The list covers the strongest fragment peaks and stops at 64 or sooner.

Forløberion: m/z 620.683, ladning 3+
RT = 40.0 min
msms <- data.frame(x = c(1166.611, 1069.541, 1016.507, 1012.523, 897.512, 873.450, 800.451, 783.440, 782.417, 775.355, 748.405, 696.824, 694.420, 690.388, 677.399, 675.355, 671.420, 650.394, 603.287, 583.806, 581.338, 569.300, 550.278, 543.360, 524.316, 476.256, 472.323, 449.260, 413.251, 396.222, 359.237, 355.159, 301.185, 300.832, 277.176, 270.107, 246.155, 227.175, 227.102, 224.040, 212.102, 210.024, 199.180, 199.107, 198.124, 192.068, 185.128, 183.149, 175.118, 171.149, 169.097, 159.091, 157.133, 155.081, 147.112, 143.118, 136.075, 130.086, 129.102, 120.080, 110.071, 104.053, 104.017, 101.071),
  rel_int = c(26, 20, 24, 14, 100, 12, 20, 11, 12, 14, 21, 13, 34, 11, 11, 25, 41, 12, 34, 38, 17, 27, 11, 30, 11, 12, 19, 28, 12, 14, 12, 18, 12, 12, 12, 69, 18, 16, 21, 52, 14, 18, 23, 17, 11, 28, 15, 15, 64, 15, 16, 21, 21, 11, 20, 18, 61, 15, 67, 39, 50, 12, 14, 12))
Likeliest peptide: GLKNPALPGDPEQALLAR
Reliability: 0.99
Mods: none | Explained intensity: 41% | Measured neutral mass: 1859.027 Da | Termini: one end was not made by the enzyme
What each peak is:
- 101.071: imm(Q)
- 143.118: a2
- 175.118: y1
- 198.124: b4-H2O^2
- 246.155: y2
- 270.107: int(PGD)
- 355.159: int(PEQ)
- 359.237: y3
- 396.222: b4-NH3
- 413.251: b4
- 449.260: y8^2
- 472.323: y4
- 543.360: y5
- 581.338: b6
- 583.806: y11^2
- 671.420: y6
- 677.399: b7-NH3
- 694.420: b7
- 783.440: y7-NH3
- 800.451: y7
- 897.512: y8
- 1166.611: y11

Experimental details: Protein cleavage by trypsin. Instrument = Q Exactive HF.